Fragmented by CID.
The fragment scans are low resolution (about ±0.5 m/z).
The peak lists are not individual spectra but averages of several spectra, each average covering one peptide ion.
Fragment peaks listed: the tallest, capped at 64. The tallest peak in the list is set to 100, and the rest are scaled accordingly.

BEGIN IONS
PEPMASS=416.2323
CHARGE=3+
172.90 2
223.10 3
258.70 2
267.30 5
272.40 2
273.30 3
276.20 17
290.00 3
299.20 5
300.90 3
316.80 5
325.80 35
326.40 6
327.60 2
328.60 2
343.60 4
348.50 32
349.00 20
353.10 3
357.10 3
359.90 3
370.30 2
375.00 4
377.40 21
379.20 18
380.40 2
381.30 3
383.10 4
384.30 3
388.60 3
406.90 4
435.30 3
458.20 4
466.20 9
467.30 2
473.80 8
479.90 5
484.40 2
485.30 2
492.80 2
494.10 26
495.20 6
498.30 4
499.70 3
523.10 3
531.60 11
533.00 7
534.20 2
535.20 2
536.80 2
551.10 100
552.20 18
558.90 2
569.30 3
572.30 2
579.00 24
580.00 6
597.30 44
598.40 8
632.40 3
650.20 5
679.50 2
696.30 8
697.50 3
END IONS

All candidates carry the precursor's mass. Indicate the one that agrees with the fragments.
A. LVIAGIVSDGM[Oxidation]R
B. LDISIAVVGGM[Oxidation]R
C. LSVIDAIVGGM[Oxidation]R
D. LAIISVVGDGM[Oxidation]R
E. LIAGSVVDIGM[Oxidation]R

Answer: D

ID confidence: firm, 99%
Peak labels: y5 (551.10), b6 (597.30), y6²⁺ (325.80), b7²⁺ (348.50), y4 (494.10), b8²⁺ (377.40), y3 (379.20), y5 13C (552.20), y5²⁺ (276.20), y10²⁺ (531.60), y9-H2O²⁺ (466.20), b6 13C (598.40), b7 (696.30), y4 13C (495.20), y6 (650.20), b5 (498.30), y3 13C (380.40)